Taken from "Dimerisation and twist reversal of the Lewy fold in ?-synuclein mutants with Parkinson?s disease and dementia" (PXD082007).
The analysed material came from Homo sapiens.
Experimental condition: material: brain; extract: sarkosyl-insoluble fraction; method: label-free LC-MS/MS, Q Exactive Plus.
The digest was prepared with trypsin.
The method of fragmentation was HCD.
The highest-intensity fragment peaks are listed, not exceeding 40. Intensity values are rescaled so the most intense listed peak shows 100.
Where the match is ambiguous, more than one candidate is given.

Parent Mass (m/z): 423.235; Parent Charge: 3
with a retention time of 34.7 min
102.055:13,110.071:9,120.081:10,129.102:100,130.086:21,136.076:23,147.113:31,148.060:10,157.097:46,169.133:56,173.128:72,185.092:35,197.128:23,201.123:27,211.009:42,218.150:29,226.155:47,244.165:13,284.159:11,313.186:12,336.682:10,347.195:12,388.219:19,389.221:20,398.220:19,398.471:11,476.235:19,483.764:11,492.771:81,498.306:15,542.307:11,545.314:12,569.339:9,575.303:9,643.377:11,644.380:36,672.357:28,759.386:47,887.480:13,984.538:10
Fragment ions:
m/z 147.113: y1 +K
m/z 218.150: y2 +A
m/z 347.195: y3 +E
m/z 476.235: y4 +E
m/z 575.303: y5 +V
m/z 672.357: y6 +P
m/z 336.682: y6²⁺
m/z 759.386: y7 +S
m/z 887.480: y8 +K
m/z 984.538: y9 +P
m/z 492.771: y9²⁺
m/z 542.307: y10²⁺ +V
m/z 185.092: b2 +SP
m/z 284.159: b3 +V
m/z 129.102: y1-H2O
m/z 130.086: y1-NH3
m/z 201.123: y2-NH3
m/z 483.764: y9-H2O²⁺
m/z 388.219: b8-NH3²⁺
m/z 157.097: a2
m/z 169.133: int. PV-CO
m/z 197.128: int. PV
m/z 226.155: int. PK
m/z 313.186: int. PKS
m/z 102.055: E immonium
Top candidate: SPVPKSPVEEAK 0.99
Calculated monoisotopic mass: 1266.6820 Da; Matched intensity: 70%; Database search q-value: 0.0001; Precursor neutral mass: 1266.683 Da; Stretches of unproven order: S1-P2